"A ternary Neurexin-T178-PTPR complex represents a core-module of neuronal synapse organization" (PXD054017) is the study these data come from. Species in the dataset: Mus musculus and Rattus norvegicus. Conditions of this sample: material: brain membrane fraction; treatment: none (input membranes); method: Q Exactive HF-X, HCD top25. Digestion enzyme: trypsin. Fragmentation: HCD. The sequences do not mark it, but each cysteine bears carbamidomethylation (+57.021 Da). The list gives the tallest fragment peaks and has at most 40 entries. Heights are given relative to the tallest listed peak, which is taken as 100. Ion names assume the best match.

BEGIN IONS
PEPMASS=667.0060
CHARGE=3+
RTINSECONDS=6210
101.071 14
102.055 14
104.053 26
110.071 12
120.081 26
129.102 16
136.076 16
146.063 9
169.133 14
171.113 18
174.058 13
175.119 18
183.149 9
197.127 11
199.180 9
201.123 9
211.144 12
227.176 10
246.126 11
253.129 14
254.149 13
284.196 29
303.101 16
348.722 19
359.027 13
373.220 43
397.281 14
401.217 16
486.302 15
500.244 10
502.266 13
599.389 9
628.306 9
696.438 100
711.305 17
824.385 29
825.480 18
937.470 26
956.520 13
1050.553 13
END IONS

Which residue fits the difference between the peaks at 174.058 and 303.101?
The residue mass of glutamate (E) is 129.043, which matches the gap of 129.043.

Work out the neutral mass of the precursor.
M = (m/z − 1.00728) × 3 = 1997.996 Da.

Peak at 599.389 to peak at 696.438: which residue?
Gap of 97.049 observed, consistent with residue mass 97.053 for proline (P).

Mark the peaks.
y1 +R = 175.119, y3 +PT = 373.220, y4 +L = 486.302, y5 +L = 599.389, y6 +P = 696.438, y6²⁺ = 348.722, y7 +E = 825.480, y8 +M = 956.520, b1 +[Acetyl]-M = 174.058, b2 +E = 303.101, a1 = 146.063, int PL-CO = 183.149, int LL-CO = 199.180, int PL = 211.144, int LL = 227.176, Q immonium = 101.071, E immonium = 102.055, M immonium = 104.053

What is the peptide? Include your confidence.
[Acetyl]-MEIKDQGAQMEPLLPTR (confidence 99%)

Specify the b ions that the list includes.
b1 and b2.

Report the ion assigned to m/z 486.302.
That peak, m/z 486.302, is y4: the last 4 residues (LPTR), charge 1+.

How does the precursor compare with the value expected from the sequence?
With a calculated m/z of 667.0044, the error comes to +2.4 ppm.